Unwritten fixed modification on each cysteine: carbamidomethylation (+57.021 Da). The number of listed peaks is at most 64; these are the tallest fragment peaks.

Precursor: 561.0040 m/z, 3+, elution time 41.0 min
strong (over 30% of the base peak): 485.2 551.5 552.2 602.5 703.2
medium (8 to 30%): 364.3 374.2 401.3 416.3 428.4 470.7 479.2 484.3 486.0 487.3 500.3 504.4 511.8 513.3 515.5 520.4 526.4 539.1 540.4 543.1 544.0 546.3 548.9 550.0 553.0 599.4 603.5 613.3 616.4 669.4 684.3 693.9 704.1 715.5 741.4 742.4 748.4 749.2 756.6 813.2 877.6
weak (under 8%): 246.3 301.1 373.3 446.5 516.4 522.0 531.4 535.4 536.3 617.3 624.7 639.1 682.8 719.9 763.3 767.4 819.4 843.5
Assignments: {"y3": 416.3, "y8^2": 470.7, "y13^3": 485.2, "y4": 515.5, "b10-18^2": 531.4, "b5-18": 535.4, "b5-17": 536.3, "b10^2": 540.4, "y5": 602.5, "y5 M+1": 603.5, "y11^2": 613.3, "y6": 715.5, "b7": 741.4, "y7": 843.5}
Best candidate: LDARPSTPQLSVLKR, 0.99
Mods: none
Elemental formula: C73H129N23O22
Calculated monoisotopic mass: 1679.9683 Da
Precursor mass error: +13.0 ppm
Backbone bonds with an ion: 8 of 14
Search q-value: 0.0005
Stretches of unproven order: L1-D2, A3-R4, P5-T7, L13-R15

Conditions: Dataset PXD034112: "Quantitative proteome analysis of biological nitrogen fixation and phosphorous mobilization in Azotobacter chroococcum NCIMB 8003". Sample conditions: organism: Azotobacter chroococcum; strain: NCIMB 8003; material: cells. The protein sample was treated with trypsin for digestion. For these measurements the instrument was Orbitrap Fusion and fragmentation was done by CID. Fragment m/z values are accurate only to about 0.5.